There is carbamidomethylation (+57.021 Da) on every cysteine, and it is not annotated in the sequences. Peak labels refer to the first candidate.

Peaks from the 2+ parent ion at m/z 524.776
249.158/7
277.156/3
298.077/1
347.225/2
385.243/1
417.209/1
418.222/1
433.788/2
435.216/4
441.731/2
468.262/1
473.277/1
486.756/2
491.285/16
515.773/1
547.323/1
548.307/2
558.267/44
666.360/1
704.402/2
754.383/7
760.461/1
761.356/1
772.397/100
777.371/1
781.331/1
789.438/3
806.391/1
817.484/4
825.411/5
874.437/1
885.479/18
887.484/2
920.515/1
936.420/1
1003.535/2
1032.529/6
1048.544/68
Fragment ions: 249.16 [a2] | 277.16 [b2] | 385.24 [internal IK(hib)G] | 473.28 [b3-H2O] | 491.29 [b3] | 515.77 [p-H2O++] | 548.31 [b4] | 558.27 [y4] | 772.40 [y5] | 874.44 [b6] | 885.48 [y6] | 1048.54 [p]
ID: YIK(hib)GYYR [0.90]
Modifications: hydroxyisobutyrylation on K3 | Calculated monoisotopic mass: 1047.5389 Da | Matched intensity: 83% | Bond coverage: 5 of 6 | Source protein: Serine/threonine-protein phosphatase 5 (Ppp5c, Q60676) | Precursor neutral mass: 1047.537 Da

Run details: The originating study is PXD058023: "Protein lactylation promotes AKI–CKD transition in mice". Sample species: Mus musculus. Sample details: material: kidney. The peptides come from proteins digested with trypsin. Acquisition instrument: timsTOF Pro. Processing: isotope clusters collapsed and converted to charge 1; other peaks left as measured.